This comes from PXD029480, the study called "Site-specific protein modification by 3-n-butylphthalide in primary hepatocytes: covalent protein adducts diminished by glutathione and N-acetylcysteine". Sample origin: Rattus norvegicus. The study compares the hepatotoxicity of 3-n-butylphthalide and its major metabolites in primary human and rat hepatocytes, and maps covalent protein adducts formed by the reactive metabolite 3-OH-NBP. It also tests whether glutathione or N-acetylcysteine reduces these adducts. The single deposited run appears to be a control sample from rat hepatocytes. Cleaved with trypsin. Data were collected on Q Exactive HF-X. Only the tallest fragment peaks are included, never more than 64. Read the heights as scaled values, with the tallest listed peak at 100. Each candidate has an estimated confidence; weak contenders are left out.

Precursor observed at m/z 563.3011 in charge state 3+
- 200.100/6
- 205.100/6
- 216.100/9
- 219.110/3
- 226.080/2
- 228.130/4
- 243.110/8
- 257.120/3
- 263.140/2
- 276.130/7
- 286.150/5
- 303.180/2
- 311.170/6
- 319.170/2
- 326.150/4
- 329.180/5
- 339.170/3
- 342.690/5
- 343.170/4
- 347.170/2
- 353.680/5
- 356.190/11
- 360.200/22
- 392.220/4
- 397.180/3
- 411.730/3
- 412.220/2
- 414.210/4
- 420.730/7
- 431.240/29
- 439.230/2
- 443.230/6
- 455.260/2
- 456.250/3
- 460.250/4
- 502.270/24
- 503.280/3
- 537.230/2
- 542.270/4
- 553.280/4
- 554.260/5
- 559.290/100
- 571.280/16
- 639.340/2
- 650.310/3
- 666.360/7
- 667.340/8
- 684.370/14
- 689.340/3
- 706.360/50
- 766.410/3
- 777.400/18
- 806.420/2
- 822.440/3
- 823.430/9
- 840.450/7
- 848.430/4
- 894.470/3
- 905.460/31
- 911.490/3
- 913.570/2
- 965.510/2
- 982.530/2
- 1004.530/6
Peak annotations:
b(2): 216.100
int. NQ: 243.110
y(2)-NH3: 286.150
y(2): 303.180
b(3)-H2O: 311.170
b(3): 329.180
y(3)-NH3: 343.170
int. GAAF: 347.170
y(7)^2: 353.680
int. LNQ: 356.190
y(3): 360.200
y(4)-NH3: 414.210
y(4): 431.240
b(4): 443.230
int. NQLV: 455.260
y(5): 502.270
y(6)-NH3: 542.270
b(5)-H2O: 553.280
b(5)-NH3: 554.260
y(6): 559.290
b(5): 571.280
b(6)-H2O: 666.360
b(6)-NH3: 667.340
b(6): 684.370
y(7)-NH3: 689.340
y(7): 706.360
b(7)-NH3: 766.410
y(8): 777.400
b(8)-H2O: 822.440
b(8)-NH3: 823.430
b(8): 840.450
y(9): 848.430
b(9)-NH3: 894.470
y(10): 905.460
b(9): 911.490
b(10)-NH3: 965.510
b(10): 982.530
y(11): 1004.530
Interpretation: NTLNQLVGAAFGAAGQR (near certain)
Formula: C72H118N24O23
Error: +0.8 ppm
Explained intensity: 83%
Backbone bonds with an ion: 14 of 16
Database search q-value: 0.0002
Specificity: one end was not made by the enzyme